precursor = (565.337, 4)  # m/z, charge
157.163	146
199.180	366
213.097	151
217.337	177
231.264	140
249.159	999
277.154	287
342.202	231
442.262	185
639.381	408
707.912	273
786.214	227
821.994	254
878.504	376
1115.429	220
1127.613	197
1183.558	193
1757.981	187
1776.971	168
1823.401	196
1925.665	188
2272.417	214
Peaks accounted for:
mz,ion
639.381,y11^2
707.912,y12^2 +H
878.504,y15^2 +DLL
277.154,b2 +IY
1757.981,b15
249.159,a2
342.202,internal ILD
Candidates:
- IYILDLLHPRPTPVELQIK: 0.90
Mods: none; Formula: C107H176N26O27; Explained intensity: 48%; Bonds covered: 5 of 18; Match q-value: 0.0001; Source protein: Paraoxonase (LOC115567495, A0A671TVX3); Protein's organism: Sparus aurata; Neutral mass: 2257.319 Da

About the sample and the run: Species: Sparus aurata. Conditions of this sample: material: liver; trial: overcrowding; time: 54 days. The protease used was trypsin. Measured on Q Exactive.